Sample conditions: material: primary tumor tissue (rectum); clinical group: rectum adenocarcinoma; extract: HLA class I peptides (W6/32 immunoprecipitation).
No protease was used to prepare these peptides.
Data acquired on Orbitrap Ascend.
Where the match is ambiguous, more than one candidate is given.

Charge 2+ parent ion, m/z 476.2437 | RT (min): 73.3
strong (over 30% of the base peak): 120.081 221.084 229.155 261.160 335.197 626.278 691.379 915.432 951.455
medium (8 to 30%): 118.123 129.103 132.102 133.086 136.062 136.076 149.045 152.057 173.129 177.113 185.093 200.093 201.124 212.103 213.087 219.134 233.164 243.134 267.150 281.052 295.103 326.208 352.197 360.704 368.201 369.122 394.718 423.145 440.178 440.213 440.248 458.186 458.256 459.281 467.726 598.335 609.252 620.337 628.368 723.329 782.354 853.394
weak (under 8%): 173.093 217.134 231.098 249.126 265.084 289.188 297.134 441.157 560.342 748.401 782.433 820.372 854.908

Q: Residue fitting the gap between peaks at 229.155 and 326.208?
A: Observed difference: 97.053. Matching residue: proline (P). Residue mass: 97.053.

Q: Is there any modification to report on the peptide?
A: No, there is none to report.

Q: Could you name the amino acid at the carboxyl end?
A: That is leucine or isoleucine (L/I).

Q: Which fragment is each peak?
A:
b6 626.278
y2 229.155
b6-NH3 609.252
y1 132.102
b4 440.213
parent-NH3++ 467.726
b7 723.329
y3 326.208
b2 212.103

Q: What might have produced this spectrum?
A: NPDLEGPPL [firm, 99%]

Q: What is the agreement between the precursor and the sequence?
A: The error is +2.0 ppm, given a calculated m/z of 476.2427.

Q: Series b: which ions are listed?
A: b2, b4, b6 and b7.

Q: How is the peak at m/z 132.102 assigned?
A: You are looking at y1 at m/z 132.102, which corresponds to the last residue (L), charge 1+.

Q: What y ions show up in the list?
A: y1, y2 and y3.